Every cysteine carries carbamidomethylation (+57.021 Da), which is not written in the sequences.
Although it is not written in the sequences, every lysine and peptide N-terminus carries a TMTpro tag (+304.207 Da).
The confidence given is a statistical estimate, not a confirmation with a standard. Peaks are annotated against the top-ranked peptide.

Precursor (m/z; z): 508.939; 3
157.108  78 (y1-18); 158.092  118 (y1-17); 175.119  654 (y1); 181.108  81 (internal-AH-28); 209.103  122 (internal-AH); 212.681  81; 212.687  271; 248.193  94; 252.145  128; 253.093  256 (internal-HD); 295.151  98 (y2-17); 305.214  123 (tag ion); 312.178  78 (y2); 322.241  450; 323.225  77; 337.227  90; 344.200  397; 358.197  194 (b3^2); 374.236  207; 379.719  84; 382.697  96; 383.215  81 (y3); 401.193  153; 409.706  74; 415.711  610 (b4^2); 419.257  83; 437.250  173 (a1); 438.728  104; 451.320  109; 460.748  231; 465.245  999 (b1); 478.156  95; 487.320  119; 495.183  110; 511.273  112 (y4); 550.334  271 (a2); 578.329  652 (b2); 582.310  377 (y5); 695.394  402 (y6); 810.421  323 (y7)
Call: CLHDIAQAHR [0.99]
Modified residues: only the fixed ones
Chemical formula: C58[13C]7H106N20[15N]2O18S
Calculated monoisotopic mass: 1523.7952 Da
Share of listed intensity explained: 66%
Bond coverage: 9 of 9
Order not shown by the fragments: none

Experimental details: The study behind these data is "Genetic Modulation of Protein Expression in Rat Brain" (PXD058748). The material is from Rattus norvegicus. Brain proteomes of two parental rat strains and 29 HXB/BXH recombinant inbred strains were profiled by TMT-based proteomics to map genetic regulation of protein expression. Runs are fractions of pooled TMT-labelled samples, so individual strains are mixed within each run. The proteins had been digested by trypsin. Acquisition details: instrument Orbitrap Fusion, fragmentation HCD.